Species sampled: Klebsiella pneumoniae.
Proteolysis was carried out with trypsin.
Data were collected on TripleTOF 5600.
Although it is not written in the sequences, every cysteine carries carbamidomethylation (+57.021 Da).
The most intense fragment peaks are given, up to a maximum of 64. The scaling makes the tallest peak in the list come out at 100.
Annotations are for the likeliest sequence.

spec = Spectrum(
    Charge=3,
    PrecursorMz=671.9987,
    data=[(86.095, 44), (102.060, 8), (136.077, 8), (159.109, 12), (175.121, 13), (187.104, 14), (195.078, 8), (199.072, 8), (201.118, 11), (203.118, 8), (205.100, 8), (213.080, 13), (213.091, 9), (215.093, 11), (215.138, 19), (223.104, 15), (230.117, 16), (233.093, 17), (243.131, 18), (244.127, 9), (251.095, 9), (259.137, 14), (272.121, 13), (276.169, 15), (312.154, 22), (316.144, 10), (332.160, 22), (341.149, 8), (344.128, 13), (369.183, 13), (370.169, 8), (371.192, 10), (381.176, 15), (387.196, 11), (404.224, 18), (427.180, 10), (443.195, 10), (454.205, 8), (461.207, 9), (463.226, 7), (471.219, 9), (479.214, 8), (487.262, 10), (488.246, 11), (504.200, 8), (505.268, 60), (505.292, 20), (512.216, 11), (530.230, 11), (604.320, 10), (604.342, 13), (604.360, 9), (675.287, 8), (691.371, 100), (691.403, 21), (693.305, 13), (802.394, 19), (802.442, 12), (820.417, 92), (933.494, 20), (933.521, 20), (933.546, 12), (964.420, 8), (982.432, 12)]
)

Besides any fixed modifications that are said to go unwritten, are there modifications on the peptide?
Nope.

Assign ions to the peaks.
691.371 (y6) | 820.417 (y7) | 505.268 (y4) | 86.095 (imm. L/I) | 332.160 (b3-18) | 933.494 (y8) | 802.394 (y7-18) | 404.224 (y3) | 233.093 (b2-18) | 223.104 (a2) | 276.169 (y2) | 259.137 (y2-17) | 175.121 (y1) | 604.342 (y5) | 982.432 (b9) | 387.196 (y3-17) | 488.246 (y4-17) | 487.262 (y4-18) | 371.192 (internal VDGV) | 461.207 (b4-18) | 136.077 (imm. Y) | 479.214 (b4) | 964.420 (b9-18)

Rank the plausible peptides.
YSVETMVDGVIESVTQTR (confidence 0.99)